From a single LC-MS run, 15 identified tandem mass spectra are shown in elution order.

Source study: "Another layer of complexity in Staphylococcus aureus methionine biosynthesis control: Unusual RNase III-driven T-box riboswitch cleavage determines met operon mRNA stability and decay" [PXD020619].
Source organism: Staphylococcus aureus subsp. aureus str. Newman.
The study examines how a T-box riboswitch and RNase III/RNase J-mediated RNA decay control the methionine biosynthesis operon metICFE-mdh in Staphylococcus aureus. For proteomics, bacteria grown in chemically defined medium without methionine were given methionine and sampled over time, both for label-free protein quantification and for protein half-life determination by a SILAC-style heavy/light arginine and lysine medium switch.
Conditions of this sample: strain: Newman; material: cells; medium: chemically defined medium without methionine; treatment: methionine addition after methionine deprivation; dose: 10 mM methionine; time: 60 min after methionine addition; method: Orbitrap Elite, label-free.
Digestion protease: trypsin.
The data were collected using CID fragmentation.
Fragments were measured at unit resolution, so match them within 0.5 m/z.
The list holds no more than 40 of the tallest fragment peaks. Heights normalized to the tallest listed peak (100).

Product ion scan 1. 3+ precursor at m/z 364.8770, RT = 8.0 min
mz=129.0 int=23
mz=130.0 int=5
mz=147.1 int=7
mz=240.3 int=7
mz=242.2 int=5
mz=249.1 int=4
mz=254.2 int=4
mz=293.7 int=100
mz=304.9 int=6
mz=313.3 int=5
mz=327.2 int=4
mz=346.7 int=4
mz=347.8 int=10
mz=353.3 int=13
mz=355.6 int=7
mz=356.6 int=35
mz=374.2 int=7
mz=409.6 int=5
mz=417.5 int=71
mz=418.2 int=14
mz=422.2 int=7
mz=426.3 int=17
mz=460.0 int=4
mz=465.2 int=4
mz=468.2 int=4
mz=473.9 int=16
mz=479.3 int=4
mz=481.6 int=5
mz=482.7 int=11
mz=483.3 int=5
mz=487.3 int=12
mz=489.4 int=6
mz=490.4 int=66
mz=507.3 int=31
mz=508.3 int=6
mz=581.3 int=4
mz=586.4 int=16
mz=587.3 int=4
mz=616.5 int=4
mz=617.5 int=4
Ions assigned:
129.0: y1-H2O
147.1: y1
242.2: b2
254.2: b4++
293.7: y5++
353.3: b3-NH3 or y6-H2O++
374.2: y3
417.5: y7-H2O++
426.3: y7++
473.9: b8++
490.4: y8++
507.3: b4
508.3: b4 13C
586.4: y5
587.3: y5 13C
Candidate sequences:
1. IKQHPDVQK: confident
Bonds covered: 5 of 8; Precursor neutral mass: 1091.609 Da

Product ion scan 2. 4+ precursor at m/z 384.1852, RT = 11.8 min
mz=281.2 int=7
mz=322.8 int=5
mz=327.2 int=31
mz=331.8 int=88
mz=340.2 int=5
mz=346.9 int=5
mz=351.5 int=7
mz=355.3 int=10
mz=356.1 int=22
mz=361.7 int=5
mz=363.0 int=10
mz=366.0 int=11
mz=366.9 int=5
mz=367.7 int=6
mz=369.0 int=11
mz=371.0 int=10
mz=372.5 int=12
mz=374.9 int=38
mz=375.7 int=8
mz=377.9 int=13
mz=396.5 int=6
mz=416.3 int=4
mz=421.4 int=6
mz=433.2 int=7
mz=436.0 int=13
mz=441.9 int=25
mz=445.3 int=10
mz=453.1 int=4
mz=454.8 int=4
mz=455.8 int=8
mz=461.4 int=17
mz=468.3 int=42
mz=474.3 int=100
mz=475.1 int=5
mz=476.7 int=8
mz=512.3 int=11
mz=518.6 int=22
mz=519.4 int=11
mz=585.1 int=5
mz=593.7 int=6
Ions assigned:
369.0: y3 or y6-H2O++
377.9: y6++
421.4: y7++
474.3: y12+++
Candidate sequences:
1. LPHSEESHTFHGR: fairly confident
Bonds covered: 3 of 12; Precursor neutral mass: 1532.712 Da

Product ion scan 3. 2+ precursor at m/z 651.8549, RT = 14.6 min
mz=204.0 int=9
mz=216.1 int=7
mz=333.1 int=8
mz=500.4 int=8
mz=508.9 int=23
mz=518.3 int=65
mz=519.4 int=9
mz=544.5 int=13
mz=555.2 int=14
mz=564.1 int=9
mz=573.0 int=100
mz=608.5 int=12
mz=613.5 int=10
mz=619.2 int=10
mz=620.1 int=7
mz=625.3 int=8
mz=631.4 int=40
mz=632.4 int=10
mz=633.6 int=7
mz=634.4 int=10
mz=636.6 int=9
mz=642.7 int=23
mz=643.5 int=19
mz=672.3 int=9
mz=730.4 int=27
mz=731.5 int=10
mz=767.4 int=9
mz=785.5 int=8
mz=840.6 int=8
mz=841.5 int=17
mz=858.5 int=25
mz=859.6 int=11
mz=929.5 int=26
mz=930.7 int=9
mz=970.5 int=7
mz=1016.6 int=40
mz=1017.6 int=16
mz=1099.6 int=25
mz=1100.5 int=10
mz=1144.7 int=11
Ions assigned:
204.0: y2
216.1: b3
333.1: y3
508.9: y10++
518.3: y5
519.4: y5 13C
544.5: y11++
555.2: b7-H2O
573.0: y12++
608.5: y13++
631.4: y6
632.4: y6 13C
642.7: p-H2O++
672.3: b8
730.4: y7
731.5: y7 13C
767.4: b9-H2O
785.5: b9
840.6: y8-H2O
841.5: y8-NH3
858.5: y8
859.6: y8 13C
929.5: y9
930.7: y9 13C
970.5: b11
1016.6: y10
1017.6: y10 13C
1099.6: b12
1100.5: b12 13C
1144.7: y12
Candidate sequences:
1. SAGASAQVLGKEGK: confident
Bonds covered: 11 of 13; Precursor neutral mass: 1301.695 Da

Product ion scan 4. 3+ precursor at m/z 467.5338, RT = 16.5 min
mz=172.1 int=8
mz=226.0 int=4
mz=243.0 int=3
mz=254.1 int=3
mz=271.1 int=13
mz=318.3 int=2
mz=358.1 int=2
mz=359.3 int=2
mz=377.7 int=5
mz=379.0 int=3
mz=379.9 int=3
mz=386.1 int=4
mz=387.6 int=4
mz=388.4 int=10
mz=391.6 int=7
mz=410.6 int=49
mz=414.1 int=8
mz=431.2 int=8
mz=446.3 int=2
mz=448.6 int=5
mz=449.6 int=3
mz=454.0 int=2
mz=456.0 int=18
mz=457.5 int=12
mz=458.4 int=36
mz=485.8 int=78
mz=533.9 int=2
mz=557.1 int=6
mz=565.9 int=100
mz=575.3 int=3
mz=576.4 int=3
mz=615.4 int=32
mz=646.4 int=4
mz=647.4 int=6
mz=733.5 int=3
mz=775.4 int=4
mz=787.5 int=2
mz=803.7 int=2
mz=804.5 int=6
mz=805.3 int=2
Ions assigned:
172.1: b2
243.0: a3
254.1: b3-NH3
271.1: b3
391.6: y6++
410.6: y10+++
414.1: b4-NH3
431.2: b4
457.5: y7++
485.8: y8++
565.9: y9++
615.4: y10++
Candidate sequences:
1. GNVC[+57.0215]GMM[+15.9949]PHPER: fairly confident
2. GNVC[+57.0215]GM[+15.9949]MPHPER: doubtful
These differ only in where the modification sits.
Bonds covered: 5 of 11; Precursor neutral mass: 1399.580 Da

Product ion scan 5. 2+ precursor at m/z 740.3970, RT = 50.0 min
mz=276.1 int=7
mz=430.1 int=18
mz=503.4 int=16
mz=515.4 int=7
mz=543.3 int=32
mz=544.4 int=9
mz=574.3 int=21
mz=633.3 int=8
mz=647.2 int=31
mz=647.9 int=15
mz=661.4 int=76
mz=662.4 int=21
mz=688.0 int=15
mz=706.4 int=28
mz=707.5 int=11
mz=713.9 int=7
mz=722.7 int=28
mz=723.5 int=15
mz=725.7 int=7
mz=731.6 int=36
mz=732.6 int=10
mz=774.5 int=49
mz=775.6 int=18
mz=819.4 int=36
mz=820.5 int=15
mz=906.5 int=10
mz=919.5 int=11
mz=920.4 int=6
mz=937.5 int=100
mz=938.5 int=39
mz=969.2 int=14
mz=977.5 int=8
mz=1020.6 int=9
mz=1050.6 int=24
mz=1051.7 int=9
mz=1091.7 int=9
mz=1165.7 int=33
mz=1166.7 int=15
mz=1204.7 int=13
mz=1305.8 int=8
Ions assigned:
430.1: b4
503.4: y4
515.4: a5
543.3: b5
544.4: b5 13C
574.3: y5
647.2: y11++
661.4: y6
662.4: y6 13C
706.4: b6
707.5: b6 13C
731.6: p-H2O++
774.5: y7
775.6: y7 13C
819.4: b7
820.5: b7 13C
906.5: b8
919.5: y8-H2O
937.5: y8
938.5: y8 13C
977.5: b9
1050.6: y9
1051.7: y9 13C
1165.7: y10
1166.7: y10 13C
1305.8: b12
Candidate sequences:
1. GEKDIYISASQIR: confident
Bonds covered: 9 of 12; Precursor neutral mass: 1478.779 Da

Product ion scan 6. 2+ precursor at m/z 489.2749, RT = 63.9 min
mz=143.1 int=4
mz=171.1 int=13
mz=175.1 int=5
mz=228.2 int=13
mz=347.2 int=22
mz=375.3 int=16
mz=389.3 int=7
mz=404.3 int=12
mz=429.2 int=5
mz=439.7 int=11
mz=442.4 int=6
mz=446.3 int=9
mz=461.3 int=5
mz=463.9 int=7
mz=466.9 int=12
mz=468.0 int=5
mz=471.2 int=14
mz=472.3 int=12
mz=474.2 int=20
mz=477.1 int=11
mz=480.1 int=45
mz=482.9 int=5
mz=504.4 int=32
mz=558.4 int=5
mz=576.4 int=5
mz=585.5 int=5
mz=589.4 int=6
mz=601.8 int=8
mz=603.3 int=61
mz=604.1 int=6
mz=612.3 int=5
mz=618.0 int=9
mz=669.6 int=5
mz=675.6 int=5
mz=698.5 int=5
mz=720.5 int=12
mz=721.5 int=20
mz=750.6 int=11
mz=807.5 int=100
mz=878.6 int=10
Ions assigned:
143.1: a2
171.1: b2
175.1: y1
228.2: b3
375.3: b4
389.3: y3
404.3: y7++
439.7: y8++
474.2: b5
480.1: p-H2O++
504.4: y4
585.5: y5-H2O
589.4: b6
603.3: y5
604.1: y5 13C
750.6: y6
807.5: y7
878.6: y8
Candidate sequences:
1. VAGFVDTLR: confident
Bonds covered: 7 of 8; Precursor neutral mass: 976.535 Da

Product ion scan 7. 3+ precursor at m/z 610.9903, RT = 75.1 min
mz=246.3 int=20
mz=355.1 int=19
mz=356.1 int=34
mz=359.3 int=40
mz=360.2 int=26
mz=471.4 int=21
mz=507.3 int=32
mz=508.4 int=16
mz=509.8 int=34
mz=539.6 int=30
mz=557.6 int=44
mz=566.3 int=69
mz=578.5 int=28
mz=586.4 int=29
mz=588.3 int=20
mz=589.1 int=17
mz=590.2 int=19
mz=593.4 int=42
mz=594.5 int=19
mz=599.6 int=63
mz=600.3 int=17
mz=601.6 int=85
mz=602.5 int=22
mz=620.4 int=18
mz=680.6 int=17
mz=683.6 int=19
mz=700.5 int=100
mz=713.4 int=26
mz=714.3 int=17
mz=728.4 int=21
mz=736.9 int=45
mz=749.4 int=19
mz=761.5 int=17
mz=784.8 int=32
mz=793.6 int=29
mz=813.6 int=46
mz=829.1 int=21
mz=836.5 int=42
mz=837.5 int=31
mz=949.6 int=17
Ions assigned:
246.3: y2
359.3: y3
471.4: y8++
509.8: b8++
566.3: b9++
586.4: y5
600.3: y10++
680.6: b11++
700.5: y6
736.9: b12++
761.5: b6
793.6: b13++
813.6: y7
829.1: b14++
Candidate sequences:
1. SRQNFQEQLNNLIAR: confident
Bonds covered: 10 of 14; Precursor neutral mass: 1829.949 Da

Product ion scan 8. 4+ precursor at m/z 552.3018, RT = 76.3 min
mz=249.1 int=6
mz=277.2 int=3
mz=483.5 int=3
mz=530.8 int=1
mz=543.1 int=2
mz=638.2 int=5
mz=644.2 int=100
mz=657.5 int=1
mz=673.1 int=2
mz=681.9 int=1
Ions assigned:
249.1: a2
277.2: b2
638.2: y17-H2O+++
644.2: y17+++
Candidate sequences:
1. YIPLTEKDKQEMLQTIGAK: fairly confident
Bonds covered: 1 of 18; Precursor neutral mass: 2205.178 Da

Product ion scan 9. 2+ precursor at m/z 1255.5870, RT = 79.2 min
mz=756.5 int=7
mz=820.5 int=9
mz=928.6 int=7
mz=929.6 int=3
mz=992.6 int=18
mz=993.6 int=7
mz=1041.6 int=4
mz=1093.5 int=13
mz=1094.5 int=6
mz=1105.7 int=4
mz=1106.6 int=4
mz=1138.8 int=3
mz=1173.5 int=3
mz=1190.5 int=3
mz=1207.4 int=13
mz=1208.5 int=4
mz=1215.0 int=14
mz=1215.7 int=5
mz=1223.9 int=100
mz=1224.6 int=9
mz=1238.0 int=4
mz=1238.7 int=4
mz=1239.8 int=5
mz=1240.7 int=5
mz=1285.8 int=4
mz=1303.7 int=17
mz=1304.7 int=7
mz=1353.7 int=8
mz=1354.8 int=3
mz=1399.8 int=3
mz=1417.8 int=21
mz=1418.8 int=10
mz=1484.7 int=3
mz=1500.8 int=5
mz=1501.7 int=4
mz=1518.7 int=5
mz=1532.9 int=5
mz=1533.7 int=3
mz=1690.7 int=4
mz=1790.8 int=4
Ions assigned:
820.5: y7
992.6: y9
993.6: y9 13C
1093.5: b9
1094.5: b9 13C
1105.7: y10
1138.8: y20++
1190.5: b10-NH3
1207.4: b10
1208.5: b10 13C
1285.8: y12-H2O
1303.7: y12
1399.8: y13-H2O
1417.8: y13
1418.8: y13 13C
1500.8: b13-H2O
1518.7: b13
1532.9: y14
1533.7: y14 13C
1690.7: b15
1790.8: y16
Candidate sequences:
1. AYLENEEEDNPTIGDM[+15.9949]IGDKLK: fairly confident
Bonds covered: 8 of 21; Precursor neutral mass: 2509.159 Da

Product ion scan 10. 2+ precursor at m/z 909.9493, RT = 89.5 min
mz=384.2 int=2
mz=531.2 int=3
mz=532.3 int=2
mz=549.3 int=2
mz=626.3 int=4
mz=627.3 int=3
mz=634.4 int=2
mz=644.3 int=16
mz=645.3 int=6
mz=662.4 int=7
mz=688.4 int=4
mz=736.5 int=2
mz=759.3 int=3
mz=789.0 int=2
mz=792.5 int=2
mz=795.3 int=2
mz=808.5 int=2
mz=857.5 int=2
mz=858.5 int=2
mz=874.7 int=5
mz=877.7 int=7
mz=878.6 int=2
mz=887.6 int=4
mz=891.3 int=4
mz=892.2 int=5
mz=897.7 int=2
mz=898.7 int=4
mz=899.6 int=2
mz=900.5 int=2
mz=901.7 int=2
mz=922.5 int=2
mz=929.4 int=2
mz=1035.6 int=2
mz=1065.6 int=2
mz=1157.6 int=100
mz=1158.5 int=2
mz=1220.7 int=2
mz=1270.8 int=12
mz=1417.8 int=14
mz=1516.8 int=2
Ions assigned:
384.2: b4-H2O
549.3: b5
634.4: a6
644.3: b6-H2O
662.4: b6
688.4: y5
858.5: y7
1157.6: y10
1158.5: y10 13C
1270.8: y11
1417.8: y12
1516.8: y13
Candidate sequences:
1. NTSVFIPSDVASYQYK: fairly confident
Bonds covered: 6 of 15; Precursor neutral mass: 1817.884 Da

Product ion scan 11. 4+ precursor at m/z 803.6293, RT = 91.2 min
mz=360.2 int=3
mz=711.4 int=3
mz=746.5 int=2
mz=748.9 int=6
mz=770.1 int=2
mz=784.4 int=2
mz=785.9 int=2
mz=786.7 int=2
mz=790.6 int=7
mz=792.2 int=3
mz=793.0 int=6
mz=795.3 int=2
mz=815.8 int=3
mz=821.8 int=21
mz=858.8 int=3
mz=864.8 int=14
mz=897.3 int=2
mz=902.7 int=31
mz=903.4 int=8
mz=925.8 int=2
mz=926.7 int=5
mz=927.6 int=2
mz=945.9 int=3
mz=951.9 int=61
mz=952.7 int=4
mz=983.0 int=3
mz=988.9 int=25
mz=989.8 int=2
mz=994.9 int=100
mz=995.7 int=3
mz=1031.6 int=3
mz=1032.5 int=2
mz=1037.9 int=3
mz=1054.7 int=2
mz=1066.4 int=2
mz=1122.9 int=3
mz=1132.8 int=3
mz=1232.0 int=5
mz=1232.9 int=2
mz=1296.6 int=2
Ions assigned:
360.2: b3
711.4: y19+++
746.5: y6
821.8: y22+++
864.8: y23+++
902.7: y24+++
951.9: y17++ or y25+++
988.9: y26-H2O+++
994.9: y26+++
1037.9: y27+++
1066.4: y19++
1122.9: y20++
1132.8: y10
1296.6: y23++
Candidate sequences:
1. TEEFNESMINDIKEGDKVTGEVQQVEDK: confident
Bonds covered: 10 of 27; Precursor neutral mass: 3210.488 Da

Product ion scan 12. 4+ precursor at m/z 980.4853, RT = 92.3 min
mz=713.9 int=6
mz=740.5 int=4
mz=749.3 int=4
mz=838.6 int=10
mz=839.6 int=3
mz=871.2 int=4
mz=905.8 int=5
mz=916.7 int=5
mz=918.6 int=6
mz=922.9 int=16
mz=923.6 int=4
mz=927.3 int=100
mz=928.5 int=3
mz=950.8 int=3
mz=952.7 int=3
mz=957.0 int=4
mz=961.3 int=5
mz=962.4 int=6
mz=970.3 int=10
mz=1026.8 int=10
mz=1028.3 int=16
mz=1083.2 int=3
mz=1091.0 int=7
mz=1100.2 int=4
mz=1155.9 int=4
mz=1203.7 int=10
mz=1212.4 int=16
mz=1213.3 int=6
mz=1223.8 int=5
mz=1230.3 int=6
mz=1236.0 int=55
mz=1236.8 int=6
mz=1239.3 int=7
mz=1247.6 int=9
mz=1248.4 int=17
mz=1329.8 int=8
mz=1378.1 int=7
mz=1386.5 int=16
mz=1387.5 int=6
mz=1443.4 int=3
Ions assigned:
838.6: y7
839.6: y7 13C
970.3: y17++
1026.8: y18++
1028.3: b27+++
1212.4: y21++
1236.0: y32+++
1247.6: y22++
1386.5: y24++
Candidate sequences:
1. LTPPRQENVLNYANEQLEEQNSKGDNVVDINSYK: fairly confident
Bonds covered: 7 of 33; Precursor neutral mass: 3917.912 Da

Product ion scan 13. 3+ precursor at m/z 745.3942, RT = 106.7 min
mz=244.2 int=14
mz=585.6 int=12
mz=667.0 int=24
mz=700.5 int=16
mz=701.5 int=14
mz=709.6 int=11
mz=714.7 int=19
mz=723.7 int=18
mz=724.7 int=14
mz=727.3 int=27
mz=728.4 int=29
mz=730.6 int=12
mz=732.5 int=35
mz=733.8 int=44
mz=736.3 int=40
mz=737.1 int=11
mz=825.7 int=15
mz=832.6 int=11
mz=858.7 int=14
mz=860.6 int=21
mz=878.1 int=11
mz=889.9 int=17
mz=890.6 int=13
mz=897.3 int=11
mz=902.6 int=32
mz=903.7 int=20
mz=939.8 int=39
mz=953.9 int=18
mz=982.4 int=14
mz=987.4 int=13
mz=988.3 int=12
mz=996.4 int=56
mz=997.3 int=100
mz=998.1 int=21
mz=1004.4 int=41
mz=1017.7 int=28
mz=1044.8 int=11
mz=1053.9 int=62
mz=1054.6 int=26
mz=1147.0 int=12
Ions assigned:
700.5: b6
825.7: b14++
860.6: y7
1017.7: y17++
1044.8: b18++
Candidate sequences:
1. ISEIEKMEEDGLFEVLPKK: fairly confident
Bonds covered: 5 of 18; Precursor neutral mass: 2233.161 Da

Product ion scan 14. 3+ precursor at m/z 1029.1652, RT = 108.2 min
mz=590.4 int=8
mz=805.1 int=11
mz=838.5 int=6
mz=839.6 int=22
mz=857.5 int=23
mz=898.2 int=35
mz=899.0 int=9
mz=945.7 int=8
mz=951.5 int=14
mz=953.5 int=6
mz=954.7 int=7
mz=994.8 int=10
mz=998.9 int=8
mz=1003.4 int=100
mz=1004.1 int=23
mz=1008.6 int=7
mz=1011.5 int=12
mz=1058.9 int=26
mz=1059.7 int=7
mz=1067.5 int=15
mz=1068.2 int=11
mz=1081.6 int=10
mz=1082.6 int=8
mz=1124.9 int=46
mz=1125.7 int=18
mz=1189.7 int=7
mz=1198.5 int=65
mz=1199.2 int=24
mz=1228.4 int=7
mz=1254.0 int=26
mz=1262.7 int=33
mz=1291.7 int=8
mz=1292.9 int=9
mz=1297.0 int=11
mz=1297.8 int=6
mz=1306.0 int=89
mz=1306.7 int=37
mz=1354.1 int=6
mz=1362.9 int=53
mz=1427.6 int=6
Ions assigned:
590.4: y5
805.1: y14++
838.5: b7
898.2: y16++
951.5: y25+++
953.5: b8
1003.4: y18++
1011.5: b18-H2O++
1067.5: y19++
1068.2: b19-H2O++
1081.6: b9
1082.6: b9 13C
1124.9: y20++
1198.5: y21++
1291.7: b11
1306.0: y23++
Candidate sequences:
1. AYQISQFDQPIGENGYIDIEVDGETKR: fairly confident
Bonds covered: 9 of 26; Precursor neutral mass: 3084.474 Da

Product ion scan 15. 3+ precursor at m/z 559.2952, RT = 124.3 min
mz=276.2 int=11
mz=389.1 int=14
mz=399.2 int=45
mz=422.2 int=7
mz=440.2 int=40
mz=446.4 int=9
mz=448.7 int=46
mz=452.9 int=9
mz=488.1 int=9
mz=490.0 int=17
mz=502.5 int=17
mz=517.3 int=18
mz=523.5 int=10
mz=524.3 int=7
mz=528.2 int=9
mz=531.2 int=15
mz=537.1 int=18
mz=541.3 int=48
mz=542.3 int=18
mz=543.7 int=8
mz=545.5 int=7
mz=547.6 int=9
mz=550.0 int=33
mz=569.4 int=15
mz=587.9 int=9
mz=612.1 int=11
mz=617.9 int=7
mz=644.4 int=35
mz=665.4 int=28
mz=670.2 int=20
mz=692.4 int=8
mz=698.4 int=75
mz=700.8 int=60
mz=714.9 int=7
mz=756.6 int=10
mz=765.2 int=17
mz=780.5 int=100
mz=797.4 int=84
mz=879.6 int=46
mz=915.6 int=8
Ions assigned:
276.2: y2
389.1: y3
399.2: b7++
422.2: b4
440.2: y7++
448.7: b8++
490.0: y8++
541.3: a5
545.5: y9-H2O++
569.4: b5
587.9: b10++
644.4: b11++
665.4: y5
698.4: b6
700.8: b12++
756.6: b13-H2O++
780.5: y6
797.4: b7
879.6: y7
Candidate sequences:
1. HNIGFEVVDYILEK: confident
Bonds covered: 9 of 13; Precursor neutral mass: 1674.864 Da